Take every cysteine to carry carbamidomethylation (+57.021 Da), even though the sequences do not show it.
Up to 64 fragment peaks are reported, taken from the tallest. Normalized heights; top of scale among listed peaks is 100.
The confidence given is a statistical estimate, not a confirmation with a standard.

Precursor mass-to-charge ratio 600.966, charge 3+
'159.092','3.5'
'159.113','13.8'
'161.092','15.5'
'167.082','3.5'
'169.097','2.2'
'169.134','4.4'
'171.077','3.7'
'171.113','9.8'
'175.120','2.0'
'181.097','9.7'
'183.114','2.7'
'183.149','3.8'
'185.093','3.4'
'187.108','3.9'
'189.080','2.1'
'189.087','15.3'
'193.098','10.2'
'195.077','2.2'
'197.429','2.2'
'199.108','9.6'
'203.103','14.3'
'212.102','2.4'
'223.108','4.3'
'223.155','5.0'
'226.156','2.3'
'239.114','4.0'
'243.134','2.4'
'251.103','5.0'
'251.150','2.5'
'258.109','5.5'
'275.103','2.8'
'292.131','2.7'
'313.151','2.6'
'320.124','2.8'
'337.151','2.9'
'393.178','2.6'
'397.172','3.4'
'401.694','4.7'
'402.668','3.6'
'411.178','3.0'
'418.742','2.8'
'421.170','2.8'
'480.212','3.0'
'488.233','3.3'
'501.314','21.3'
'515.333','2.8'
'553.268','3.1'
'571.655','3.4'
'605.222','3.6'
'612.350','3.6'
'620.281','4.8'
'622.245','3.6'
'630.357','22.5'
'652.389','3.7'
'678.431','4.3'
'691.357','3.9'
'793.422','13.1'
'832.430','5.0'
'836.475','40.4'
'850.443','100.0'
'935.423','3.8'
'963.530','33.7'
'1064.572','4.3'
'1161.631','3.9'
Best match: TSSYSNPTIGYENRVL (prob. 99%)
Modified residues: none; Calculated monoisotopic mass: 1799.8690 Da; Matched intensity: 60%; From protein: Galectin-3-binding protein (Lgals3bp, Q07797); Neutral mass: 1799.876 Da; Order taken from the database: T1-S2, S3-N6, N13-L16
Fragment ions: 161.092: a2, 171.077: b2-H2O, 171.113: internal IG, 181.097: internal PT-H2O, 189.087: b2, 199.108: internal PT, 212.102: internal NP, 223.108: internal SY-CO, 251.103: internal SY, 258.109: b3-H2O, 313.151: internal NPT, 421.170: b4-H2O, 501.314: y4, 612.350: y5-H2O, 622.245: b6-H2O, 630.357: y5, 793.422: y6, 832.430: y7-H2O, 850.443: y7, 963.530: y8, 1064.572: y9, 1161.631: y10

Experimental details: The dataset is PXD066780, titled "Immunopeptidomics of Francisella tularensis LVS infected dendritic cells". Measurement was carried out with no protease digestion. Acquired on Q Exactive.